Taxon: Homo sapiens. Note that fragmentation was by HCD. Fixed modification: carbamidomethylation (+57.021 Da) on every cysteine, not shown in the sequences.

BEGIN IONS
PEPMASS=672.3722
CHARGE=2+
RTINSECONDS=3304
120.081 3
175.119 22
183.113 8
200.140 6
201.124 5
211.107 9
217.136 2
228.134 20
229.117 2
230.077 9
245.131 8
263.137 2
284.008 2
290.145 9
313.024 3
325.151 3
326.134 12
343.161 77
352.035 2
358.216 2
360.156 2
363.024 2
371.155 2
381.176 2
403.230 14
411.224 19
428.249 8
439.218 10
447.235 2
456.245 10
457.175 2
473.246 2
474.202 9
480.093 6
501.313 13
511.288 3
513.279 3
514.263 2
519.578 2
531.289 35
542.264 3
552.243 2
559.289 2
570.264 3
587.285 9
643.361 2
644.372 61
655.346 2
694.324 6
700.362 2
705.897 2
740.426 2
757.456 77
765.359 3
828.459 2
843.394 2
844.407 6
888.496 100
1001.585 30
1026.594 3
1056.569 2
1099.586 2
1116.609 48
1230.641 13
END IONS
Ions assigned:
175.119: y1 +R
290.145: y2 +D
403.230: y3 +L
531.289: y4 +Q
644.372: y5 +L
757.456: y6 +L
888.496: y7 +M
1001.585: y8 +L
1116.609: y9 +D
1230.641: y10 +N
228.134: b2 +LN
343.161: b3 +D
456.245: b4 +L
587.285: b5 +M
513.279: y4-H2O
514.263: y4-NH3
740.426: y6-NH3
1099.586: y9-NH3
211.107: b2-NH3
325.151: b3-H2O
326.134: b3-NH3
439.218: b4-NH3
570.264: b5-NH3
200.140: a2
428.249: a4
559.289: a5
201.124: internal-DL-CO
217.136: internal-LM-CO
229.117: internal-DL
230.077: internal-ND
245.131: internal-LM
358.216: internal-LML
360.156: internal-DLM
473.246: internal-DLML
474.202: internal-NDLM
Sequence: LNDLMLLQLDR
Posterior probability: 0.99
Lower-ranked matches: n/a
Mods: none
Theoretical neutral mass: 1342.7279 Da
Cleavages seen: 10 of 10
Taxon: Homo sapiens